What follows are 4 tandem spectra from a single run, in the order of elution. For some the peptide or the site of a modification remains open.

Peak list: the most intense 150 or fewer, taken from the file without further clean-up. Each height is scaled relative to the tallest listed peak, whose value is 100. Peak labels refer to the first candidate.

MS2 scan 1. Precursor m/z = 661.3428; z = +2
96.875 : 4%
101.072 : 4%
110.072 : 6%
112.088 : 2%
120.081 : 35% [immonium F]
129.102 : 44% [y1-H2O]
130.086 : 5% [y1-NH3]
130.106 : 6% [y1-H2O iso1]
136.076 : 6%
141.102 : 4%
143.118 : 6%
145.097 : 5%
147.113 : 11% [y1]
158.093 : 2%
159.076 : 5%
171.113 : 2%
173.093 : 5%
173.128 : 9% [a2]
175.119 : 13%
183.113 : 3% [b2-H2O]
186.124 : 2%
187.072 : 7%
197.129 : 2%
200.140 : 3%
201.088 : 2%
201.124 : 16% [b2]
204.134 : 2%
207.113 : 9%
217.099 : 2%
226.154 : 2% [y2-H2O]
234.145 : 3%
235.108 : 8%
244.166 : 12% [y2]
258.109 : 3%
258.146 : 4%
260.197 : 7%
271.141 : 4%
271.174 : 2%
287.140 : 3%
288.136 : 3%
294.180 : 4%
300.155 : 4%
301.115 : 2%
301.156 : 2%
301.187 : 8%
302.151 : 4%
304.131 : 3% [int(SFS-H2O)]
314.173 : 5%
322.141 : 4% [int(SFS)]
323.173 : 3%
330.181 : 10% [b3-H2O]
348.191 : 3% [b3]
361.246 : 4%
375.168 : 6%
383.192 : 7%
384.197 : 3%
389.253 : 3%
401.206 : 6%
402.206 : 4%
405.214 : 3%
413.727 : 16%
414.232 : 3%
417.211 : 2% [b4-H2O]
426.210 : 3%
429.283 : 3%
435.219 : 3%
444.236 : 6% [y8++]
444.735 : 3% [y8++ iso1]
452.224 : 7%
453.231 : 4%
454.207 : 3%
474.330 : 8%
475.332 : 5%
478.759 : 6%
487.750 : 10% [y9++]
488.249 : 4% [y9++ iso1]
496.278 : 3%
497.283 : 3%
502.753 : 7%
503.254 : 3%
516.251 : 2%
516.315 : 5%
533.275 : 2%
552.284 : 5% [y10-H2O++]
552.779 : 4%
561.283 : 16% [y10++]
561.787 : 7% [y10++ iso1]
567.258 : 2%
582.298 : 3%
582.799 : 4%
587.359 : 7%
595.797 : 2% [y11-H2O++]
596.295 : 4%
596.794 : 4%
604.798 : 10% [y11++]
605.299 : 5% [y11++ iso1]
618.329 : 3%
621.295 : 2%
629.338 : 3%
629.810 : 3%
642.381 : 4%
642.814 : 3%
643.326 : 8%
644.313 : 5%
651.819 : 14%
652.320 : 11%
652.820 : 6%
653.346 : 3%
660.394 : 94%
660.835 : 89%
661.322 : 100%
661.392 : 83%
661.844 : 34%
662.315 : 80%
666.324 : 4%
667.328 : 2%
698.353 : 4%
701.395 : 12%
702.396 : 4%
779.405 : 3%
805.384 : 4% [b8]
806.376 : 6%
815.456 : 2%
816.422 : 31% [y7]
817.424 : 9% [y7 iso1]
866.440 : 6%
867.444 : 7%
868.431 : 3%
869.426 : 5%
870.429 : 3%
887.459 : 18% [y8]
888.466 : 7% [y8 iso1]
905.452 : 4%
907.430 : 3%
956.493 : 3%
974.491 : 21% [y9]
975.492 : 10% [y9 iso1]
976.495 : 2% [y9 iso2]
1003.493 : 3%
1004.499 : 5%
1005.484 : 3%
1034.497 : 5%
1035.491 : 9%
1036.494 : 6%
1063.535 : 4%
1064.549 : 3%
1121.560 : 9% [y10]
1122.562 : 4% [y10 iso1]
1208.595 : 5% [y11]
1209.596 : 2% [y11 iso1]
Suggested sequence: ISFSANNASK(cm)PK
Reliability: 70%
Other possibilities: none close

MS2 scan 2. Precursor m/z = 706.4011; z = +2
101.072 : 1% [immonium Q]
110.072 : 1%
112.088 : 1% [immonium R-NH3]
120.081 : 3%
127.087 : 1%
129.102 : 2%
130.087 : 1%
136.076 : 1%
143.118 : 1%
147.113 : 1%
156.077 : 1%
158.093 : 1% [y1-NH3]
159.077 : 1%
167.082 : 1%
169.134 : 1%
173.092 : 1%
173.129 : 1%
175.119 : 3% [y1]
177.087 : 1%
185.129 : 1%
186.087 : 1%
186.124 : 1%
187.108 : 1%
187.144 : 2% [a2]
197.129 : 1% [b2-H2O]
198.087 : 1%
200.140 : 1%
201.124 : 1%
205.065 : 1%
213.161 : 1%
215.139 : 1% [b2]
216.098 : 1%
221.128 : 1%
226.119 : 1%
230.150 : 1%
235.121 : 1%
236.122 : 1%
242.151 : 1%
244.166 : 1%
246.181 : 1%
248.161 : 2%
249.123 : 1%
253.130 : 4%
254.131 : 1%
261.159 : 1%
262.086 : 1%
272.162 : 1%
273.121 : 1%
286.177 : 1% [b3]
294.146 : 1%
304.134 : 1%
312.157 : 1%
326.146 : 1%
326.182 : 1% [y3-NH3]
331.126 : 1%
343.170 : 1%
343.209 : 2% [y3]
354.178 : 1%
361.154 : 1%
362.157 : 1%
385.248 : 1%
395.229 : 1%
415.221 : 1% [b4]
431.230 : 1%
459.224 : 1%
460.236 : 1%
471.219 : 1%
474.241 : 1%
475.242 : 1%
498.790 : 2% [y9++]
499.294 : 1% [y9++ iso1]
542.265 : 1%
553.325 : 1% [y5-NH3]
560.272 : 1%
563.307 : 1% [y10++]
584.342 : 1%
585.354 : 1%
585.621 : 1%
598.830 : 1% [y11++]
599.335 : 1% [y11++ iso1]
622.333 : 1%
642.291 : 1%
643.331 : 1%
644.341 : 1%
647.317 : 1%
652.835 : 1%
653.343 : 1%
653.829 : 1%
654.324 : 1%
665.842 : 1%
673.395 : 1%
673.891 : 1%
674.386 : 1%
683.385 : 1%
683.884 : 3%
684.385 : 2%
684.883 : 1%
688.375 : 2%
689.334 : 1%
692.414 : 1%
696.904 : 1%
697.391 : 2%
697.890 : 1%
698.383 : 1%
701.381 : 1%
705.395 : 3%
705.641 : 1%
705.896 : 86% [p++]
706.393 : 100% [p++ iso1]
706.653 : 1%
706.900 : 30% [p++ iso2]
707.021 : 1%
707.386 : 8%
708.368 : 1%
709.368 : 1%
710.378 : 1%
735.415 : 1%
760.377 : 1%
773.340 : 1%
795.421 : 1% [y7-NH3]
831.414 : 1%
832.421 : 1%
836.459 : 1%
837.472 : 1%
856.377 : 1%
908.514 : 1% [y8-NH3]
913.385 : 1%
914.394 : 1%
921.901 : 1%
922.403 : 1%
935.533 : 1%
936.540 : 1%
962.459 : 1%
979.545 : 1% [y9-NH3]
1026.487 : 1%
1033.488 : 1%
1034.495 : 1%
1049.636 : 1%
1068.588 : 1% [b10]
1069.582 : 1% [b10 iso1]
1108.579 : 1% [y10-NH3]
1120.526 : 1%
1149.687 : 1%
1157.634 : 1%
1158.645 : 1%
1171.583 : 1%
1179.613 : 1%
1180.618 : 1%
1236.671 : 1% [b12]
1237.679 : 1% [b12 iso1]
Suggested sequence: TIAEAINQARPAR at M+1
Reliability: 55%
Other possibilities: none close

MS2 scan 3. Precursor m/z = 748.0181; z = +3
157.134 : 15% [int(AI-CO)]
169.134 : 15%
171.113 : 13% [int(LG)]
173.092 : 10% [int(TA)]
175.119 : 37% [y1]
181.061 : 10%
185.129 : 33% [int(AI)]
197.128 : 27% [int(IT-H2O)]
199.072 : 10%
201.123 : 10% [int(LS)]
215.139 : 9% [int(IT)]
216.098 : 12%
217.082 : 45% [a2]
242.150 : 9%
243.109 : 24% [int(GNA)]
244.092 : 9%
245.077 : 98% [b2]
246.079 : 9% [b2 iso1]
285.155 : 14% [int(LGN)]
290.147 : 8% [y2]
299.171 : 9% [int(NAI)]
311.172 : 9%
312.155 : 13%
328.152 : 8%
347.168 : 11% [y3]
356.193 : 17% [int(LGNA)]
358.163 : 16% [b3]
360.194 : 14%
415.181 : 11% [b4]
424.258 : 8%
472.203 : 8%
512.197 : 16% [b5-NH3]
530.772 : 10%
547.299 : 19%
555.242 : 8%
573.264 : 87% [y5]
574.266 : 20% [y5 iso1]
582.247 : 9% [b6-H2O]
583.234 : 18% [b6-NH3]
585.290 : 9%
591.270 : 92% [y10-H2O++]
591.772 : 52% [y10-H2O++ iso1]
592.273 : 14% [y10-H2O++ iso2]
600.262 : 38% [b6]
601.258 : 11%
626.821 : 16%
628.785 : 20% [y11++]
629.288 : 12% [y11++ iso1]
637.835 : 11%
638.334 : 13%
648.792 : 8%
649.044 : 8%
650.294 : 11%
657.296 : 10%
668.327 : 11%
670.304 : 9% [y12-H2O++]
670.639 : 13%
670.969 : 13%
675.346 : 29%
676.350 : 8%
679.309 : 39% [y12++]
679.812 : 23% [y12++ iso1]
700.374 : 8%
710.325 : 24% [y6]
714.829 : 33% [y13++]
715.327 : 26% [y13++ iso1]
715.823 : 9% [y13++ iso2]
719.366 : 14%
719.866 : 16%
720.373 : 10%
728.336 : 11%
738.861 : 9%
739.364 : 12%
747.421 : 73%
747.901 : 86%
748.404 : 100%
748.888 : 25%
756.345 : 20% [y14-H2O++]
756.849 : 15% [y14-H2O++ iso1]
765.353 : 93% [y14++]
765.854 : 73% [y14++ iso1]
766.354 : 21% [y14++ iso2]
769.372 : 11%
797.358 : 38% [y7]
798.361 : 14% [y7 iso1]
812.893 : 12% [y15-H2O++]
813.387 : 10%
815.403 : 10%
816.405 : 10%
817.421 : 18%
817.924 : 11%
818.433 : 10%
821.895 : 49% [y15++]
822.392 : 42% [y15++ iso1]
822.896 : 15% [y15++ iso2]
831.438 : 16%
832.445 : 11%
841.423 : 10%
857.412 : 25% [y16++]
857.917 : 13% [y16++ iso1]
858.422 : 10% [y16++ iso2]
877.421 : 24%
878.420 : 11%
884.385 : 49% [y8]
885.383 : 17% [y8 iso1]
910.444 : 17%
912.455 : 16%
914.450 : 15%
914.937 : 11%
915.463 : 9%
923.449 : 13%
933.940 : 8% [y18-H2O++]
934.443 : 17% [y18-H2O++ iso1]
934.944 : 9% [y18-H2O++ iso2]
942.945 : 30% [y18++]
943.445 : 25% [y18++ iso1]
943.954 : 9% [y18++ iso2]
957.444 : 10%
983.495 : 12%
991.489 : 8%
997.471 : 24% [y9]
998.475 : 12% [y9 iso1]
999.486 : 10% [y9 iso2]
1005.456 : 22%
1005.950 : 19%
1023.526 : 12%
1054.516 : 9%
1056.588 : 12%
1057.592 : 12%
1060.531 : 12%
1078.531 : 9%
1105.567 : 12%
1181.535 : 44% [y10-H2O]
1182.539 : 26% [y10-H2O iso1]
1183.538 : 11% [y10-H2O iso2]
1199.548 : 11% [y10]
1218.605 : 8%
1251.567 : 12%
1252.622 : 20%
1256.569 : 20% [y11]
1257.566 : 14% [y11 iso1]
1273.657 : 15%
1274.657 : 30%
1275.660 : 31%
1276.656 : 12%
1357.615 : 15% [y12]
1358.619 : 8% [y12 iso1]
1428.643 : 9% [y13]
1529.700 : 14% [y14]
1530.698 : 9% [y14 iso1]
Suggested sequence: DELGNAITATGW(ox)LSSHPEGDR
Reliability: 90%
Other possibilities: none close
PTMs: oxidation on W12 | Chemical formula: C94H144N28O36 | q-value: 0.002

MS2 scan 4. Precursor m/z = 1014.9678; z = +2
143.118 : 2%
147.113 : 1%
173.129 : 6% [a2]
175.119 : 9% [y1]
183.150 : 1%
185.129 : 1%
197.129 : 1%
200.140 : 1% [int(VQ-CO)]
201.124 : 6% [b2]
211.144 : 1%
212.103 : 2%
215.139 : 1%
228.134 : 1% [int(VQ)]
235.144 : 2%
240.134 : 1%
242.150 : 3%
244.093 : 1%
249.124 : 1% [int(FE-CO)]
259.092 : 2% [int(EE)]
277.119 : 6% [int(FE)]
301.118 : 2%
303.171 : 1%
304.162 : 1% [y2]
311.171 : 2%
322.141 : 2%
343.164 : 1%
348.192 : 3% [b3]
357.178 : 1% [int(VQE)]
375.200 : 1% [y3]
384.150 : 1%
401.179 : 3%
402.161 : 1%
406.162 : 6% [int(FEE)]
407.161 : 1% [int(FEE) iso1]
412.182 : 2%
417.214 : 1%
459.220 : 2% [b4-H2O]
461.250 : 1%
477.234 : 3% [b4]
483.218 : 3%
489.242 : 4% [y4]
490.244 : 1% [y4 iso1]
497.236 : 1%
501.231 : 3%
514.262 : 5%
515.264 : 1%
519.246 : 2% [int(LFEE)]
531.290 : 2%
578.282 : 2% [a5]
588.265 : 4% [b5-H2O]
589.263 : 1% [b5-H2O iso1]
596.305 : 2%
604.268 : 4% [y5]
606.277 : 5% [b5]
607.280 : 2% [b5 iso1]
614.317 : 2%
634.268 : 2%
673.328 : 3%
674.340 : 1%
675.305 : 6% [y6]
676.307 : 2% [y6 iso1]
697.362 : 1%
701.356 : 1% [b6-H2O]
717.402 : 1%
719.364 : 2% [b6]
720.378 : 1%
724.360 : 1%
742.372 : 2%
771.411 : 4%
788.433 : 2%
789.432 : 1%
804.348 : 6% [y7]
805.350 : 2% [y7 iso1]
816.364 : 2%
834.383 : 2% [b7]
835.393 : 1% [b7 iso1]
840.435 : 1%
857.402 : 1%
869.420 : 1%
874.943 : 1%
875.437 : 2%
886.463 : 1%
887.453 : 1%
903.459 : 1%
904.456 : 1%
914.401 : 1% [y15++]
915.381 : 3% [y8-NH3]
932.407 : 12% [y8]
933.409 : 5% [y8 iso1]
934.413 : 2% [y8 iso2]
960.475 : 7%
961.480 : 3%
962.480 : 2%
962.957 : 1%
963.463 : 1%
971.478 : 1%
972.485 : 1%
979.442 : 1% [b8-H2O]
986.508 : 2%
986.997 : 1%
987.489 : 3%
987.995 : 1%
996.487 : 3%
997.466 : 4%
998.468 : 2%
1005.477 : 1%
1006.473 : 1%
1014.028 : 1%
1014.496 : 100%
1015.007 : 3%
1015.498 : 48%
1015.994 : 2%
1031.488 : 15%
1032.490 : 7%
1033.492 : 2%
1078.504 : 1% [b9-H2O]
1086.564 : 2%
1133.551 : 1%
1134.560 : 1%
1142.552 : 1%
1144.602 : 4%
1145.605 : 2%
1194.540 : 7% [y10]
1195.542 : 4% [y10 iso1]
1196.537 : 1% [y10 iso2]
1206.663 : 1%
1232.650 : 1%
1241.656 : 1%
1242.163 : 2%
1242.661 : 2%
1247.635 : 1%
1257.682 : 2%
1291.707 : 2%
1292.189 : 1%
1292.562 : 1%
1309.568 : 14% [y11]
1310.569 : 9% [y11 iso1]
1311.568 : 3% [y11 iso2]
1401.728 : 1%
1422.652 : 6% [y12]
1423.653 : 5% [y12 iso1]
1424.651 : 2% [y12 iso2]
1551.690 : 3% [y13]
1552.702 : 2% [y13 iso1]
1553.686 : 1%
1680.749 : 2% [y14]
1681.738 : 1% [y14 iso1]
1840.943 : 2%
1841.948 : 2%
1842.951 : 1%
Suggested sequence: SLFEEIDYVQEADNAER at M+1
Reliability: 99%
Other possibilities: none close
PTMs: none | Chemical formula: C87H130N22O34 | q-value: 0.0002

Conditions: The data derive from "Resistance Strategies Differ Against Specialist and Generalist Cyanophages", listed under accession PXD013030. The digesting enzyme was trypsin. Instrument = Q Exactive; fragmentation = HCD.